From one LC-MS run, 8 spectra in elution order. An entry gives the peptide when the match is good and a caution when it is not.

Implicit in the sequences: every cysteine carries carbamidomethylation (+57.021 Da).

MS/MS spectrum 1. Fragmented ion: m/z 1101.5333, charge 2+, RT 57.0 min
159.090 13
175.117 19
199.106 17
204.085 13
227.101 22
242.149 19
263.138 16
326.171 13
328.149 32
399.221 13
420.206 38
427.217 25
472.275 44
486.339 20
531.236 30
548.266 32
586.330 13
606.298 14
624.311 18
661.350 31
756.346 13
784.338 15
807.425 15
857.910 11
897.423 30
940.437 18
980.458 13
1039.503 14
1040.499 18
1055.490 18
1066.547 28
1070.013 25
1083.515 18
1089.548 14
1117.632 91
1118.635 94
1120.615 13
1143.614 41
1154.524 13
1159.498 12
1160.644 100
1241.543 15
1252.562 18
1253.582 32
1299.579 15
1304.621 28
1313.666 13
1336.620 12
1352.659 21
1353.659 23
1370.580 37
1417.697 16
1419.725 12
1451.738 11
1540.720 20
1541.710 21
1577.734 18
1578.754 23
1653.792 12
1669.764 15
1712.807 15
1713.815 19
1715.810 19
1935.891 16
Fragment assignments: 159.090 [imm W], 242.149 [b2], 420.206 [y4], 531.236 [y5-NH3], 548.266 [y5], 606.298 [b6-H2O], 624.311 [b6], 661.350 [y6], 756.346 [a7], 784.338 [b7], 857.910 [y14(2+)], 897.423 [b8], 980.458 [y17(2+)], 1083.515 [b9], 1299.579 [b11], 1540.720 [b13], 1577.734 [y13], 1653.792 [b14]
Rank 1: LQSGTHCLWTDQLLQGSEK selected as M+1 (prob. 0.90)

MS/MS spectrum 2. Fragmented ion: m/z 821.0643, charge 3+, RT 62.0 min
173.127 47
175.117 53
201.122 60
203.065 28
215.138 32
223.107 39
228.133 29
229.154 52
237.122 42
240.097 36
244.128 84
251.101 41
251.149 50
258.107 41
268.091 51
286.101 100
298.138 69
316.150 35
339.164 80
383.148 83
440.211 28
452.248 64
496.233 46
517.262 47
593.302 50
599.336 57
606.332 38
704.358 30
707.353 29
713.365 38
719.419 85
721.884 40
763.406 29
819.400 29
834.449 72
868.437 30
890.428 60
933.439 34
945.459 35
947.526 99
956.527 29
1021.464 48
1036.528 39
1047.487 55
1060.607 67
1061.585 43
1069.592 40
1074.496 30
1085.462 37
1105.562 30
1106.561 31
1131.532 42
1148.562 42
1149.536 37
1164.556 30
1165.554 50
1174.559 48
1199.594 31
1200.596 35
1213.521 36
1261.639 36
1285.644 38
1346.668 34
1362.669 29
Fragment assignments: 175.117 [y1], 707.353 [y14-H2O(2+)], 945.459 [y8], 1165.554 [y23(2+)], 1174.559 [y11]
Rank 1: EEKGAEPETGSAVSAAQCQVGPTR selected as M+2 (prob. 0.45)

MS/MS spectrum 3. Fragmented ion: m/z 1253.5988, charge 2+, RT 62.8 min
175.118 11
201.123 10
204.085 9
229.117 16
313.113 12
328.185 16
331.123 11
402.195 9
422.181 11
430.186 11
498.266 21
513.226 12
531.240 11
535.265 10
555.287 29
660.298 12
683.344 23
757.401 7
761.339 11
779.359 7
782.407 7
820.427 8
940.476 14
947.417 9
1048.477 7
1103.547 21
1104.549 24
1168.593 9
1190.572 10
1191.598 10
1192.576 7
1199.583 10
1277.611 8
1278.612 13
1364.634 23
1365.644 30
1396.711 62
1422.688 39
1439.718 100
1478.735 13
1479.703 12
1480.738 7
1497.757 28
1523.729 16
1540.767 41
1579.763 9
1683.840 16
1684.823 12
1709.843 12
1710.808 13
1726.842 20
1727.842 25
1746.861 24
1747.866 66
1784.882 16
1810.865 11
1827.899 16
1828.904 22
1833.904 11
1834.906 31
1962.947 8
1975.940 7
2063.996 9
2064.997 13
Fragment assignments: -
Rank 1: not identified

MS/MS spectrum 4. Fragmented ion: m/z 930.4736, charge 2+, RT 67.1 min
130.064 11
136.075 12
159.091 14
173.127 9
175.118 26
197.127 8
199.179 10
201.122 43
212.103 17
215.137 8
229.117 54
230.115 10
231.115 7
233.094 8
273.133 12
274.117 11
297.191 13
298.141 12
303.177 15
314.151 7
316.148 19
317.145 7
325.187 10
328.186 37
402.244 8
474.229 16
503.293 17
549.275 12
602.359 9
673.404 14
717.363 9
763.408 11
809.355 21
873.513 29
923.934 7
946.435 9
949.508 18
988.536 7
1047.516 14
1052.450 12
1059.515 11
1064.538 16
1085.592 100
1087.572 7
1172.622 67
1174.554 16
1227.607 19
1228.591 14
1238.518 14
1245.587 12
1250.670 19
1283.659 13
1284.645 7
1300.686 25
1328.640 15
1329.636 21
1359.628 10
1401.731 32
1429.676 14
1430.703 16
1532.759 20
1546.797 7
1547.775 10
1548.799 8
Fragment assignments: 175.118 [y1], 314.151 [b3-H2O], 1172.622 [y11], 1283.659 [y12-NH3], 1300.686 [y12], 1329.636 [b13]
Rank 1: SPFEVQVGPEAGMQ(deam)KVR (prob. 0.25)

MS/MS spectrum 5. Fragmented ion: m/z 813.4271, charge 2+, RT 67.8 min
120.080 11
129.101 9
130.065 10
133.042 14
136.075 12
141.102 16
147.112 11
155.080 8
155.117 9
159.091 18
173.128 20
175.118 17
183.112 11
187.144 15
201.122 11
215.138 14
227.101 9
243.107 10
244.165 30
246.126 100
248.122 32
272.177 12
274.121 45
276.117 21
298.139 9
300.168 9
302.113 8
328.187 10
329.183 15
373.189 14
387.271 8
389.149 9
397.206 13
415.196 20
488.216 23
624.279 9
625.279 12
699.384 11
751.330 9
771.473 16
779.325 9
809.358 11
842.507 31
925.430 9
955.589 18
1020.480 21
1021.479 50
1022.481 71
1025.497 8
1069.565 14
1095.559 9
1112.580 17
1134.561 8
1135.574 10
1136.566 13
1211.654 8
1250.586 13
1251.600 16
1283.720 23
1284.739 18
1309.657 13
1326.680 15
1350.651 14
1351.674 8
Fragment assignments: 120.080 [imm F], 136.075 [imm Y], 159.091 [imm W], 175.118 [y1], 272.177 [a2], 300.168 [b2], 415.196 [b3], 699.384 [y5], 1095.559 [y8-NH3], 1112.580 [y8], 1211.654 [y9], 1309.657 [y10-NH3], 1326.680 [y10]
Rank 1: IWDVNQK(carb)TFYLR (prob. 0.40)

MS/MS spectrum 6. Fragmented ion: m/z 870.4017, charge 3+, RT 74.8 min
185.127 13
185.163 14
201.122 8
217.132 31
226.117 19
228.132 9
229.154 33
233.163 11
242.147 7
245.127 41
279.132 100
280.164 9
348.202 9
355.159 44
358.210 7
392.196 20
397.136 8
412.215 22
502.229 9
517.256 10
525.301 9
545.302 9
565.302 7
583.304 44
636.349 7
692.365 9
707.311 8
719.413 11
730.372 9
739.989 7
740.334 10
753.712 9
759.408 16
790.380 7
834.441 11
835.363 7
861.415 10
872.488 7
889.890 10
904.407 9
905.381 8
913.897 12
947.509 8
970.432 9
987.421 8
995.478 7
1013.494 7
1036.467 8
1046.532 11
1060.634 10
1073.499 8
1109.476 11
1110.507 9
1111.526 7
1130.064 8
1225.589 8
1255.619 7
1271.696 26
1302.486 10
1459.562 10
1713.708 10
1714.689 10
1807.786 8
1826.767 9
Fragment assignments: 217.132 [a2], 245.127 [b2], 279.132 [y2], 348.202 [HPL internal], 358.210 [PFI internal], 392.196 [b3], 412.215 [PSLN internal], 525.301 [PSLNI internal], 730.372 [y13(2+)], 835.363 [b15(2+)], 987.421 [b18-NH3(2+)], 1109.476 [b20(2+)], 1459.562 [b13]
Rank 1: FPFIGEDDNDDGHPLHPSLNIPY (prob. 0.80)

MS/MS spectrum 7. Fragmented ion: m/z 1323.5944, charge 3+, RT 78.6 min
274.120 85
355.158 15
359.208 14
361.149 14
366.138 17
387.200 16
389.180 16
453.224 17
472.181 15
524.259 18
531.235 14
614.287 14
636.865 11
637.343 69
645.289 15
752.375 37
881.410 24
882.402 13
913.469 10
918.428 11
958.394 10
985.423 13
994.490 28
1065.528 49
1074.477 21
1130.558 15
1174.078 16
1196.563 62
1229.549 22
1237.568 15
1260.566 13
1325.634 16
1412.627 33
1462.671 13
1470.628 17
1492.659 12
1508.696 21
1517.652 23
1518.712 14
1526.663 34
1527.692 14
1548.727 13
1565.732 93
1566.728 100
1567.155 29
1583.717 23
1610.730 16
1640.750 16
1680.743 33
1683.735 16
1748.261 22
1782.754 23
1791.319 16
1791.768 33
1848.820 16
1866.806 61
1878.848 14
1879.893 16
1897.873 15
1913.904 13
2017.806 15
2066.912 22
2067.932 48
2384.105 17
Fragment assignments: 274.120 [b3], 359.208 [a4], 387.200 [b4], 453.224 [y3], 524.259 [y4], 637.343 [y5], 752.375 [y6], 881.410 [y7], 918.428 [b9], 994.490 [y8], 1065.528 [y9], 1196.563 [y10], 1260.566 [y23(2+)], 1412.627 [y26(2+)], 1508.696 [y13], 1517.652 [y28-NH3(2+)], 1548.727 [y14-NH3], 1565.732 [y14], 1566.728 [y14 iso1], 1680.743 [y15], 1683.735 [y31(2+)], 1748.261 [y32(2+)], 1782.754 [y33-H2O(2+)], 1791.768 [y33(2+)], 1848.820 [y17-H2O], 1866.806 [y17], 2066.912 [y19], 2067.932 [y19 iso1]
Rank 1: MAAISESN(deam)INLCGSHCGVSIGEDGPSQMALEDLAMFR (prob. 0.55); MAAISESNIN(deam)LCGSHCGVSIGEDGPSQMALEDLAMFR (prob. 0.35)
Too few site-determining ions to place the modification firmly.

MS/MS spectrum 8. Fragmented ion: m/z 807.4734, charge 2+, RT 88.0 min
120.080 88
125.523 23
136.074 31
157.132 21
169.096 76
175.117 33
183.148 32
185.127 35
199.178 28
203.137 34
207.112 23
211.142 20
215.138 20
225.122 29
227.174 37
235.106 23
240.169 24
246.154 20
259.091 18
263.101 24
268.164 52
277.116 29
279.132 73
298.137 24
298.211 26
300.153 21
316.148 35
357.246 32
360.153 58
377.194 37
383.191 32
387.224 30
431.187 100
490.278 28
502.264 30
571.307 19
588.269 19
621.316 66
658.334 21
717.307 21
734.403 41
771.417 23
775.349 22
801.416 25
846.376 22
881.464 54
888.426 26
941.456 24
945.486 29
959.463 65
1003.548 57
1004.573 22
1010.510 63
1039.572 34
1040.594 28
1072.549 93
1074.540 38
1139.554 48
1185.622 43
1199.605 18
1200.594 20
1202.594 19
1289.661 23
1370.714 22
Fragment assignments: 185.127 [y2-H2O], 203.137 [y2], 298.137 [b3-H2O], 298.211 [y3-H2O], 316.148 [b3], 775.349 [b8], 888.426 [b9], 941.456 [b10-H2O], 959.463 [b10], 1072.549 [b11], 1185.622 [b12]
Rank 1: LSDVSSGELALIILAL (prob. 0.90)

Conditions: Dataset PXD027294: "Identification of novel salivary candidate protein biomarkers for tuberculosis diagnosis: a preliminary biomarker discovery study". The sample material stems from Homo sapiens. The sample: material: saliva. The peptides result from digestion with trypsin. Instrument = Q Exactive; fragmentation = HCD.